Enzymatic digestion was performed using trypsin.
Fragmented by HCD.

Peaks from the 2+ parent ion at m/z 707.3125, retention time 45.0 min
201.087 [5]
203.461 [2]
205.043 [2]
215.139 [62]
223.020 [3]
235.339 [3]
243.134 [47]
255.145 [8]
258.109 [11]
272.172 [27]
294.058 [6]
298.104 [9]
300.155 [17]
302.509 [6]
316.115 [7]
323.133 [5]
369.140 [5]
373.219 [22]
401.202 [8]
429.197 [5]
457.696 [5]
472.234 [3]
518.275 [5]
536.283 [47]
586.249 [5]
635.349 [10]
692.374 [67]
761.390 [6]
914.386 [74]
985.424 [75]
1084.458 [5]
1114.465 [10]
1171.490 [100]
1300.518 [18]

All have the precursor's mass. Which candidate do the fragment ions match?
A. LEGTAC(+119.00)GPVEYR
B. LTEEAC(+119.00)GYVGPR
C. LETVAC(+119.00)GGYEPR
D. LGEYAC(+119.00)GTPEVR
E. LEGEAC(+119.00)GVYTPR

The answer is E. Matches (b and y ions) = 8 for A, 3 for B, 5 for C, 3 for D and 15 for E.

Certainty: 90%
Labelled peaks: [(272.172, "y2"), (373.219, "y3"), (536.283, "y4"), (635.349, "y5"), (692.374, "y6"), (914.386, "y7"), (457.696, "y7++"), (985.424, "y8"), (1114.465, "y9"), (1171.490, "y10"), (586.249, "y10++"), (1300.518, "y11"), (243.134, "b2"), (300.155, "b3"), (429.197, "b4"), (255.145, "y2-NH3"), (518.275, "y4-H2O"), (215.139, "a2"), (401.202, "a4"), (201.087, "internal EA"), (258.109, "internal GEA"), (294.058, "internal AC(+119.00)"), (298.104, "internal EGE-H2O"), (316.115, "internal EGE")]